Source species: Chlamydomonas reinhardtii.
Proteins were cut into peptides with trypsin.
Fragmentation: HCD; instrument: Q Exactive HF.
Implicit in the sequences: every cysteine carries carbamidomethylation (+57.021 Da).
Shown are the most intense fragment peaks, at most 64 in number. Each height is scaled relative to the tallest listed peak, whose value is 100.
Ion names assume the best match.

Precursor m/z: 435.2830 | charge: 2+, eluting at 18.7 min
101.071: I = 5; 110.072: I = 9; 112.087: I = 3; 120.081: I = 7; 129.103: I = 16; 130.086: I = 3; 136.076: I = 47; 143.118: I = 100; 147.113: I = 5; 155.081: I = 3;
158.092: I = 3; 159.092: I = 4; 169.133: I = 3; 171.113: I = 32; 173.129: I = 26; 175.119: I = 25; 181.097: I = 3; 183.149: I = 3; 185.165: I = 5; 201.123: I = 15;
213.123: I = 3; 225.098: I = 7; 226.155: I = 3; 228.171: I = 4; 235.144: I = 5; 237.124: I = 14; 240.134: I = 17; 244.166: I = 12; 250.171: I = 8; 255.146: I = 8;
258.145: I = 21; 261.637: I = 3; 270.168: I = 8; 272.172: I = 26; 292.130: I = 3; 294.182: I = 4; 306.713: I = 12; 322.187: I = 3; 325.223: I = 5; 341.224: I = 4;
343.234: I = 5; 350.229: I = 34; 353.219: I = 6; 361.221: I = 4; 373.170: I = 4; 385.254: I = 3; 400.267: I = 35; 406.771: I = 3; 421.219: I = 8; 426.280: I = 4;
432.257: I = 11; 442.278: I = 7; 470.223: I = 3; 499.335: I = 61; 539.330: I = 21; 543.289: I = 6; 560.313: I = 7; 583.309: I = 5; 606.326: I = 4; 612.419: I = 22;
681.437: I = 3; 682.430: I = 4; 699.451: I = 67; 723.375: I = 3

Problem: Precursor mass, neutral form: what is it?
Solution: Neutral mass: 868.551 Da; formula: (m/z − 1.00728) × 2.

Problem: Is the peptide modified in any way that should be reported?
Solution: No.

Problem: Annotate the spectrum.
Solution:
- 175.119: y1 +R
- 272.172: y2 +P
- 400.267: y3 +K
- 499.335: y4 +V
- 250.171: y4 2+
- 612.419: y5 +L
- 306.713: y5 2+
- 699.451: y6 +S
- 350.229: y6 2+
- 406.771: y7 2+ +L
- 171.113: b2 +GL
- 258.145: b3 +S
- 158.092: y1-NH3
- 255.146: y2-NH3
- 681.437: y6-H2O
- 682.430: y6-NH3
- 341.224: y6-H2O 2+
- 240.134: b3-H2O
- 353.219: b4-H2O
- 143.118: a2
- 426.280: precursor-H2O 2+
- 173.129: internal LS-CO
- 201.123: internal LS
- 226.155: internal KP
- 228.171: internal VK
- 325.223: internal VKP
- 112.087: R-NH3 immonium

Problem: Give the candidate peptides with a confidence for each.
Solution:
* GLSLVKPR, 0.99

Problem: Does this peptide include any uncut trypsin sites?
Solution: No missed cleavages.

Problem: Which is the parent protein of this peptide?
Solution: Flagellar associated protein (FAP141, A0ABF7PHH0), residues 103 to 110 (not unique: other genes encoding it, 1).

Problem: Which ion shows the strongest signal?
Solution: Ion a2 is the peak at m/z 143.118: the first 2 residues (GL), charge 1+, minus CO.

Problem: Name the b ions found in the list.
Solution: b2 and b3.